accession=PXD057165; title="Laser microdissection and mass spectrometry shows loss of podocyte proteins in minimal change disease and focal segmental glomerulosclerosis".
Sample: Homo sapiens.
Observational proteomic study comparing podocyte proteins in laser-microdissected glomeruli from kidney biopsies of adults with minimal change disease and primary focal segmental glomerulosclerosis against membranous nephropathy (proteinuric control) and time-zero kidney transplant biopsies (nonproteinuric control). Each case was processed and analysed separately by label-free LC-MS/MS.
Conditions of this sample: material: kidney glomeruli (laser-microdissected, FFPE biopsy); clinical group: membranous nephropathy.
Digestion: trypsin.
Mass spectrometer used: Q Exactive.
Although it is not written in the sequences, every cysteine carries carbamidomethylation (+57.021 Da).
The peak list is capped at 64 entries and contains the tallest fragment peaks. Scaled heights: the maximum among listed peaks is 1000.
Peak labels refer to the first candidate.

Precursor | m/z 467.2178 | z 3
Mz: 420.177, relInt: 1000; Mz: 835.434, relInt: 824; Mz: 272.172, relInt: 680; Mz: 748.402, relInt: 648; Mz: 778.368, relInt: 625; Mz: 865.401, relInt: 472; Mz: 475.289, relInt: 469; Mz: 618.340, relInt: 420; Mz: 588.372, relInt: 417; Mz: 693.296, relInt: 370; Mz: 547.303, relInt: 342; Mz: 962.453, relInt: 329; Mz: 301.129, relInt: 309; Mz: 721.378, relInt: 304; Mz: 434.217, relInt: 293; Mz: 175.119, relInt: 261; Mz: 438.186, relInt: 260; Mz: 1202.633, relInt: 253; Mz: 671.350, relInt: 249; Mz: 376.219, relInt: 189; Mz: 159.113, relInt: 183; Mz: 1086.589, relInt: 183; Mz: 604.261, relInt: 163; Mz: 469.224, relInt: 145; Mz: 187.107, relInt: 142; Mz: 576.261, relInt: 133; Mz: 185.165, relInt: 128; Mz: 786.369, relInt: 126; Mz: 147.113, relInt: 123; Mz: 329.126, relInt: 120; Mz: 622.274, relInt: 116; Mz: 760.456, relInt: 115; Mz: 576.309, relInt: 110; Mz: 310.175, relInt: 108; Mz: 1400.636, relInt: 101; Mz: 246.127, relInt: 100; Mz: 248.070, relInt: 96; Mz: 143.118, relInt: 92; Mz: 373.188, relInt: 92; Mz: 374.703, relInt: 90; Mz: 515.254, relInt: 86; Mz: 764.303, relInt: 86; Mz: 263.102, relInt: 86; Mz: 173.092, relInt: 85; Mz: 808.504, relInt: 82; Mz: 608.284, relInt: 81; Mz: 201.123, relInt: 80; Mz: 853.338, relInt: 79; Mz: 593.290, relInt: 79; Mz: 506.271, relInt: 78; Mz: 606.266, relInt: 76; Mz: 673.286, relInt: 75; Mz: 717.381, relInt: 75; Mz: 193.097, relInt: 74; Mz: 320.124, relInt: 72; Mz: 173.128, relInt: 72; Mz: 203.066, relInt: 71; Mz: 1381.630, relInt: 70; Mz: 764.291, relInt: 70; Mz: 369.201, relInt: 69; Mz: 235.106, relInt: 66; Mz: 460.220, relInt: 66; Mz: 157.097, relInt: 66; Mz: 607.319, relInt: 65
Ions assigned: y1 +R at 175.119 | y3 +CV at 434.217 | y4 +L at 547.303 | y5 +A at 618.340 | y6 +C at 778.368 | y7 +S at 865.401 | y8 +P at 962.453 | b2 +HY at 301.129 | b3 +H at 438.186 | b5 +PS at 622.274 | b7 +CA at 853.338 | b3-H2O at 420.177 | b5-H2O at 604.261 | b6-H2O at 764.291 | int LCV at 373.188
Best hit: HYHPSCALCVR
P(correct): 0.99
Molecular formula: C59H90N20O16S2
Calculated mass: 1398.6285 Da
Matched intensity: 37%
Order taken from the database: H1-Y2, C9-V10